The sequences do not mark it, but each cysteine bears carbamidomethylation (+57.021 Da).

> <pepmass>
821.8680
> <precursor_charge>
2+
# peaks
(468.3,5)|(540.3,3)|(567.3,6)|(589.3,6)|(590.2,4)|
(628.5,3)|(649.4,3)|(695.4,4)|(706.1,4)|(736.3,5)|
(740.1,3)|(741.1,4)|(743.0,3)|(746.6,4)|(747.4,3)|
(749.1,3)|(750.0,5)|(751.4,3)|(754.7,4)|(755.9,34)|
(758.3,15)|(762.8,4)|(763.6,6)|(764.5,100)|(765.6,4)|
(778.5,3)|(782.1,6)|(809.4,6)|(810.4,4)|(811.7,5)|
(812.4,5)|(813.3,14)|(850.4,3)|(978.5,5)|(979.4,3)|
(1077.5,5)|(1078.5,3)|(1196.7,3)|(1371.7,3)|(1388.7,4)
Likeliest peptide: RQNS[Phospho]VQNSGGSVSSR
Chance of being right: 0.99
Alternatives: none
Mods: phosphorylation on S4 | Chemical formula: C59H104N25O28P | Precursor error: -0.4 ppm | Explained intensity: 19% | Bonds covered: 5 of 14 | Organism: Mus musculus | Neutral mass: 1641.721 Da | Order not fixed by the main ion series: R1-S4, G9-R15
Fragment matches: 809.4 b7-H3PO4+, 567.3 b5-H3PO4+, 1077.5 y11+, 978.5 y10+, 468.3 b4-H3PO4+, 736.3 y8+, 810.4 b7-H3PO4+ iso1, 695.4 b6-H3PO4+, 1388.7 y14-H3PO4+, 850.4 y9+, 1196.7 b12-H3PO4+, 649.4 y7+, 1078.5 y11+ iso1, 979.4 y10+ iso1

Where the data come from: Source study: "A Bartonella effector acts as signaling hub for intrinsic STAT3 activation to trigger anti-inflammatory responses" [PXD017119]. The sample was obtained from Mus musculus. Sample conditions: strain: JAWS II; extract: TiO2 phosphopeptide enrichment. The experiment used LTQ Orbitrap Elite as its mass spectrometer. Low-resolution MS/MS; allow 0.5 m/z on fragment masses.